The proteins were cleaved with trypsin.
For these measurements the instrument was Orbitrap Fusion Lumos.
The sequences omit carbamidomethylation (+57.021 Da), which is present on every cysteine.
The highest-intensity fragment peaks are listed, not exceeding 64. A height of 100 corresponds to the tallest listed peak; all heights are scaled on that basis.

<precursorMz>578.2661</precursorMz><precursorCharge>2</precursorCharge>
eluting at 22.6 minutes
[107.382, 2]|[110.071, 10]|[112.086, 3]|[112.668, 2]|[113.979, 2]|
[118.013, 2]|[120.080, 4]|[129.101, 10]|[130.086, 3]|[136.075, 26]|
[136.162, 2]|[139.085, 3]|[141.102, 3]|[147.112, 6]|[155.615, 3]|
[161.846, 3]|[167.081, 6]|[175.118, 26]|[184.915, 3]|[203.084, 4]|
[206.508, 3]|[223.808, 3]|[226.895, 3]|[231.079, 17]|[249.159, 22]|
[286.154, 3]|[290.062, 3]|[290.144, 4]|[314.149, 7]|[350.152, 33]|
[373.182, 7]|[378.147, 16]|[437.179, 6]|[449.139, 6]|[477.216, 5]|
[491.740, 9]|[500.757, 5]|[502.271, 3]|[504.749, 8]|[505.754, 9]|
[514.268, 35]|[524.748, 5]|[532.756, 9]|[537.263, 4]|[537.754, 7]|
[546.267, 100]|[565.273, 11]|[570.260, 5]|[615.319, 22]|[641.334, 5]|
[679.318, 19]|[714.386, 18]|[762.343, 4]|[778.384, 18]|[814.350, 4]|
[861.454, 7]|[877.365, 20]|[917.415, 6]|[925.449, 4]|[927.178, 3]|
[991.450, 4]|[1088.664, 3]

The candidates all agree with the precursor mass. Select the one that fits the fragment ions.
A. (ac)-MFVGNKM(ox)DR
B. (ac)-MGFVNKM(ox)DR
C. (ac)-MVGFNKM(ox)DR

(ac)-MGFVNKM(ox)DR (B).

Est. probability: 0.90
Ions assigned: 175.118 y1; 290.144 y2; 437.179 y3; 565.273 y4; 679.318 y5; 778.384 y6; 925.449 y7; 491.740 y8²⁺; 231.079 b2; 378.147 b3; 477.216 b4; 373.182 y3-CH4SO; 615.319 y5-CH4SO; 714.386 y6-CH4SO; 861.454 y7-CH4SO; 917.415 b8-CH4SO; 203.084 a2; 350.152 a3; 546.267 precursor-CH4SO²⁺; 112.086 imm. R-NH3; 120.080 imm. F